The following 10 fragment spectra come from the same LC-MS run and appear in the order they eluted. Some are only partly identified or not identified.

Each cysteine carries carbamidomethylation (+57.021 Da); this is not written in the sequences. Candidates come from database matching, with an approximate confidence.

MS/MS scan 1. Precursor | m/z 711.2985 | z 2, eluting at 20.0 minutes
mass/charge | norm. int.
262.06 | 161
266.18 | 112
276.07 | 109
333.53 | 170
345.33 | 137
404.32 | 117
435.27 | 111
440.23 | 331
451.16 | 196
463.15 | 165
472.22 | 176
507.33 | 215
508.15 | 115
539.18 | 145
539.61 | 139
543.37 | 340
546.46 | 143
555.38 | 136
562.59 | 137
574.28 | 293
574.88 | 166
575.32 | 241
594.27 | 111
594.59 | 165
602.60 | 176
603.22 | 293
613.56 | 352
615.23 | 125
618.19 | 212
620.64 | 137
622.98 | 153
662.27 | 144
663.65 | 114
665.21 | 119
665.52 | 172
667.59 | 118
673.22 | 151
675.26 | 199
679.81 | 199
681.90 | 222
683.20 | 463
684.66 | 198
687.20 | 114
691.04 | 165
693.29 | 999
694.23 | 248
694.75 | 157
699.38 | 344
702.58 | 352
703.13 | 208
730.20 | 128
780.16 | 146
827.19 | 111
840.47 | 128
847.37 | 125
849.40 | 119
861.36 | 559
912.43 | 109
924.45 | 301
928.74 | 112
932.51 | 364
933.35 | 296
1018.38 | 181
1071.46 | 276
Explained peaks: 404.32 -> y4 | 675.26 -> y7 +EAA | 861.36 -> y9 +GE | 932.51 -> y10 +A | 603.22 -> y13++ +SGE | 618.19 -> b7 | 1018.38 -> b11 | 472.22 -> b5-H2O | 1071.46 -> b12-H2O | 276.07 -> a3 or y2 | 702.58 -> precursor-H2O++
Sequences that fit:
1. ESSGEAGEEAAAGEK, probability 0.90
Modifications: none
Elemental formula: C55H88N16O28
Theoretical neutral mass: 1420.5954 Da
Species: Prymnesium parvum

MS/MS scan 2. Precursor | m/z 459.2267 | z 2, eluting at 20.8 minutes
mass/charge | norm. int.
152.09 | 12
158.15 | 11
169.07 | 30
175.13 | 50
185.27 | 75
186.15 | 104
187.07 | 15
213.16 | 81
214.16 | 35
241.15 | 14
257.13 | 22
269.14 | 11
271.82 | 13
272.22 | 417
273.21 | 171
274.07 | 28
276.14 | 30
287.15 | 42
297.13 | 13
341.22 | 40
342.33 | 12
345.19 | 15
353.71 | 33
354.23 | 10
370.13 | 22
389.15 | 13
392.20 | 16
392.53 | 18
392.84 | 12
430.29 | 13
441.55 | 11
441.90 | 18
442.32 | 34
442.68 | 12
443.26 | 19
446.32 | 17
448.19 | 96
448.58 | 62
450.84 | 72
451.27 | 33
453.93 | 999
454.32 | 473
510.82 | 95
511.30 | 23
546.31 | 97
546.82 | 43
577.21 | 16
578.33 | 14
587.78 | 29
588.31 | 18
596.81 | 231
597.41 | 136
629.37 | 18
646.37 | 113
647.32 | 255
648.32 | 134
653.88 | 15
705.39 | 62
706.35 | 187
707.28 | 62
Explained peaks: no ion series assigned
Sequences that fit: no peptide assigned

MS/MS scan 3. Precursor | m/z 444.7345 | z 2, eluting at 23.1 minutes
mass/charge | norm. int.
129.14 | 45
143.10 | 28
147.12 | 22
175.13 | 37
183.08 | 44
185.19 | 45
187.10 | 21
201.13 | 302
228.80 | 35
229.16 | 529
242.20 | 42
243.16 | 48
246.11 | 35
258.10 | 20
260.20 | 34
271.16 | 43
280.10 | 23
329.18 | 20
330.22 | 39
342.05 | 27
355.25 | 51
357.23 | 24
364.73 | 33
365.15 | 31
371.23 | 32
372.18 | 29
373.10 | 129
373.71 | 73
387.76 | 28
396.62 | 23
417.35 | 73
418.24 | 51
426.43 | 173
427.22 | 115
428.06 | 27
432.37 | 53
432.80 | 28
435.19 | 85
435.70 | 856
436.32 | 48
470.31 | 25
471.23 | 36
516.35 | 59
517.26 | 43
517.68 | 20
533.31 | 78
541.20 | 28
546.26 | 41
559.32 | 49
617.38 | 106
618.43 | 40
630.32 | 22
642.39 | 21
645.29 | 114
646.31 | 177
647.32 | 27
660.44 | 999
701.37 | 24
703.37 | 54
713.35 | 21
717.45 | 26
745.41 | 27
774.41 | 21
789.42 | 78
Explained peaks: 147.12 -> y1 +K | 260.20 -> y2 +I | 559.32 -> y5 +DPS | 660.44 -> y6 +T | 789.42 -> y7 +E | 229.16 -> b2 +VE | 129.14 -> y1-H2O | 242.20 -> y2-H2O | 243.16 -> y2-NH3 | 426.43 -> y4-H2O | 642.39 -> y6-H2O | 201.13 -> a2 | 435.70 -> precursor-H2O++
Sequences that fit:
1. VETDPSIK, probability 0.75

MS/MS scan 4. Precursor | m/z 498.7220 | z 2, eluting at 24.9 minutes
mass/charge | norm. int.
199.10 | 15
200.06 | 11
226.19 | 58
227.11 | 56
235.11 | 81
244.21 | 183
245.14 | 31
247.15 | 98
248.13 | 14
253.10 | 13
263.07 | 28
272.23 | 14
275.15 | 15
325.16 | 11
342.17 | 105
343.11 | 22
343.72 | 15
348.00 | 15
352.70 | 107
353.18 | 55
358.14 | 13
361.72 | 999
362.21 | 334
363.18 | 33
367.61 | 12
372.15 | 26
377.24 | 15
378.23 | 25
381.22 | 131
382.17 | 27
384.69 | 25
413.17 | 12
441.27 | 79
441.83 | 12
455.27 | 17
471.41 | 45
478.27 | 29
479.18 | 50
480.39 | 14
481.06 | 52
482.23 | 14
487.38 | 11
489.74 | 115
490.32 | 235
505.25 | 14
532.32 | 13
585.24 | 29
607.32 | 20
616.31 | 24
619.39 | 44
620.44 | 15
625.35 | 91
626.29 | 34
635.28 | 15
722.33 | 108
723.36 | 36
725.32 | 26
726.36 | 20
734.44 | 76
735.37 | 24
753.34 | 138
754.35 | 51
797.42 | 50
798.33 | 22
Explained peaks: 244.21 -> y2 +PK | 381.22 -> y3 +H | 625.35 -> y5 +ED | 722.33 -> y6 +P | 361.72 -> y6++ | 372.15 -> b3 +(pyro)-QYP | 616.31 -> b5 +ED | 753.34 -> b6 +H | 226.19 -> y2-H2O | 478.27 -> y4-H2O | 479.18 -> y4-NH3 | 607.32 -> y5-H2O | 352.70 -> y6-H2O++ | 247.15 -> a2 | 725.32 -> a6 | 489.74 -> precursor-H2O++ | 382.17 -> y3 13C | 626.29 -> y5 13C | 723.36 -> y6 13C | 754.35 -> b6 13C
Sequences that fit:
1. (pyro)-QYPEDHPK, probability 0.65

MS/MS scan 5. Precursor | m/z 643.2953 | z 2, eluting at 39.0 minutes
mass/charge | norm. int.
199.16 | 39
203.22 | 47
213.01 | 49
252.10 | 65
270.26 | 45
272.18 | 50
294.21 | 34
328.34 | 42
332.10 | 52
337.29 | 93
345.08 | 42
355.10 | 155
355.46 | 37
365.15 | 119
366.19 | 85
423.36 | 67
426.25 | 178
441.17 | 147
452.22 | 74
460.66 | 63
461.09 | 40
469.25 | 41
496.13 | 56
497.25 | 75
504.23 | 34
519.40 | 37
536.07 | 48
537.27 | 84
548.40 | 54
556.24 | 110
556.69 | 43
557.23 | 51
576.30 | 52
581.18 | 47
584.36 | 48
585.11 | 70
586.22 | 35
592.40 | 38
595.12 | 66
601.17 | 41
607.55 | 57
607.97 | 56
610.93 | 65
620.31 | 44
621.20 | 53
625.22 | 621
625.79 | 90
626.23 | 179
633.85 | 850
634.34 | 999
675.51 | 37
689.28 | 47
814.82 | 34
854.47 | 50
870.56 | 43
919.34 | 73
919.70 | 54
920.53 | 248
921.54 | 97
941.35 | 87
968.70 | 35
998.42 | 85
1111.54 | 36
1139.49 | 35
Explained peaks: 294.21 -> y2 +FK | 423.36 -> y3 +E | 854.47 -> y7 | 941.35 -> y8 +S | 998.42 -> y9 +G | 556.24 -> y10++ +L | 345.08 -> b4 | 689.28 -> b7 +SEQ | 1139.49 -> b11 | 270.26 -> b3-H2O | 634.34 -> precursor-H2O++
Sequences that fit:
1. SSLGSEQSSEFK, probability 0.95
Modifications: none
Elemental formula: C53H84N14O23
Theoretical neutral mass: 1284.5834 Da
Species: Prymnesium parvum

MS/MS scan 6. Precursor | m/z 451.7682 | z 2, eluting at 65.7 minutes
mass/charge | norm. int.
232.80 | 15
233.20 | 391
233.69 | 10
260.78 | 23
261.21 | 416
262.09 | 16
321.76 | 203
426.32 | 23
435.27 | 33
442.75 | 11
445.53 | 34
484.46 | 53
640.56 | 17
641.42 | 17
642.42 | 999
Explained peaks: 642.42 -> y6 | 321.76 -> y6++ | 261.21 -> b2 +FI | 233.20 -> a2
Sequences that fit:
1. FIPEVIGK, probability 0.25

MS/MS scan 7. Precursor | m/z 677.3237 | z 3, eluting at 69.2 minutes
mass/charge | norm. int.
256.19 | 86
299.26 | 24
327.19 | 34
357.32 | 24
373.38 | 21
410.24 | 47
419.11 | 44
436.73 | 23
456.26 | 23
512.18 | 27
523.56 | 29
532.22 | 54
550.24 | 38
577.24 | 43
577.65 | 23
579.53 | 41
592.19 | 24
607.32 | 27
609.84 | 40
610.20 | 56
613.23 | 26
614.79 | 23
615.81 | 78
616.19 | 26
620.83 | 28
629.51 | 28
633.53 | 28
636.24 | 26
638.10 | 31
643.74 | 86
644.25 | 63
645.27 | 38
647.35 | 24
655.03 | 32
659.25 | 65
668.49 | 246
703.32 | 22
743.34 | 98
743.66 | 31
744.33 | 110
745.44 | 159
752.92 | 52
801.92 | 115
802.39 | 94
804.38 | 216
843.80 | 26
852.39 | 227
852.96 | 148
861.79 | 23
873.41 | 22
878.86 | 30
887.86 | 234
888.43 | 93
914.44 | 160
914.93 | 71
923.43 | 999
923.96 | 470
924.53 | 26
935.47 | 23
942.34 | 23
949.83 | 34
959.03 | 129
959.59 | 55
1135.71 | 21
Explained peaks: no ion series assigned
Sequences that fit: no peptide assigned

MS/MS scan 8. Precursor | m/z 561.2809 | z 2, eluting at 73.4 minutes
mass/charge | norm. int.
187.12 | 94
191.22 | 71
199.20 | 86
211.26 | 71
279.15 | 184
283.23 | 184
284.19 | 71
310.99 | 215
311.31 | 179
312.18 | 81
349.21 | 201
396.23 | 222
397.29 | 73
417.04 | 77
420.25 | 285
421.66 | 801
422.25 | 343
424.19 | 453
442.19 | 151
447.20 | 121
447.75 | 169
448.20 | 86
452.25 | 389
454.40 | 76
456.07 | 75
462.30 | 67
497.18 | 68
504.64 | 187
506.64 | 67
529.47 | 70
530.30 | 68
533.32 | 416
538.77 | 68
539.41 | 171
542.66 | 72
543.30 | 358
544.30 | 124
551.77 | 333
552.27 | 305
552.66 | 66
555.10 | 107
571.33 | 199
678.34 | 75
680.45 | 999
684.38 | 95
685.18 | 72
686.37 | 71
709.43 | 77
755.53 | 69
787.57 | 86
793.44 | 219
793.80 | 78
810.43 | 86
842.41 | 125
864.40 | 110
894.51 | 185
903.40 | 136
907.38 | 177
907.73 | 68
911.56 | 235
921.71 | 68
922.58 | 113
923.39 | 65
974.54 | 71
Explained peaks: no ion series assigned
Sequences that fit: unidentified

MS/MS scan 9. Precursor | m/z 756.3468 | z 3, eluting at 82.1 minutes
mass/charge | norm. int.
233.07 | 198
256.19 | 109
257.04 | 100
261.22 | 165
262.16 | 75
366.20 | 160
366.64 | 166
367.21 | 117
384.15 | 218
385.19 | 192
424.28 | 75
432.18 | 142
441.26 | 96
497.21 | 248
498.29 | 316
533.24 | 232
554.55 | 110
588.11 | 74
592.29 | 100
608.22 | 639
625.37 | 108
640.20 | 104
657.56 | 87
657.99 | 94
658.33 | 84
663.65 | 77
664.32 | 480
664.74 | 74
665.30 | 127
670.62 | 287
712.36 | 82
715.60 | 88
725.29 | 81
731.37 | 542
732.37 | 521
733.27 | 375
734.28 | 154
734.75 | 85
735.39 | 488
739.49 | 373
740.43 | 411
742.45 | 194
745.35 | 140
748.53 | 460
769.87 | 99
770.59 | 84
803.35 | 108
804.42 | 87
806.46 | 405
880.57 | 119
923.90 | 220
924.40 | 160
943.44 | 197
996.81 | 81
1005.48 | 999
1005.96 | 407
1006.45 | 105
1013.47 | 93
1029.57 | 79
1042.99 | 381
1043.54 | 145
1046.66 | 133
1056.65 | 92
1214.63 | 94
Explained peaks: no ion series assigned
Sequences that fit: unknown

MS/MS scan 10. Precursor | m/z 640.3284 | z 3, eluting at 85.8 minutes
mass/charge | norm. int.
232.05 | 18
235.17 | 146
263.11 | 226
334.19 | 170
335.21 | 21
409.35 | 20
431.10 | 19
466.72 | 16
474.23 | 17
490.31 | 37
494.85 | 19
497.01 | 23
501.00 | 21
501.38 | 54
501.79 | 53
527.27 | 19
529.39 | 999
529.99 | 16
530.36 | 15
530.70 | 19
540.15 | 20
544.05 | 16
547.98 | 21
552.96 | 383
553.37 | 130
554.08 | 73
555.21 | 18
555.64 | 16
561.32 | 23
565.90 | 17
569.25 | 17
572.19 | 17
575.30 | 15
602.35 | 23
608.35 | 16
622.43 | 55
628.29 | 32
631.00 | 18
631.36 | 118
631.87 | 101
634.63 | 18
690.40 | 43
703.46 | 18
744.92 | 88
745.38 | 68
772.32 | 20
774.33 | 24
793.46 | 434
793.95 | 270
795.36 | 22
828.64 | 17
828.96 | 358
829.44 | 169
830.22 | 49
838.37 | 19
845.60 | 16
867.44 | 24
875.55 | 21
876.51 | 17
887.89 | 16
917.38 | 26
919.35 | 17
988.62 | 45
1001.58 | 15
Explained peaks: no ion series assigned
Sequences that fit: none found

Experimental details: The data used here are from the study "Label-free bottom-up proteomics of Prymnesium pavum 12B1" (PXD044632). The sample under study is from Prymnesium parvum. Recorded for this sample: strain: 12B1; material: lyophilized cell pellet; extract: tryptic peptides (urea/SDS lysate). Peptides were produced with trypsin as the protease. Instrument: Orbitrap Fusion, CID. Expect fragment mass errors of up to 0.5 m/z.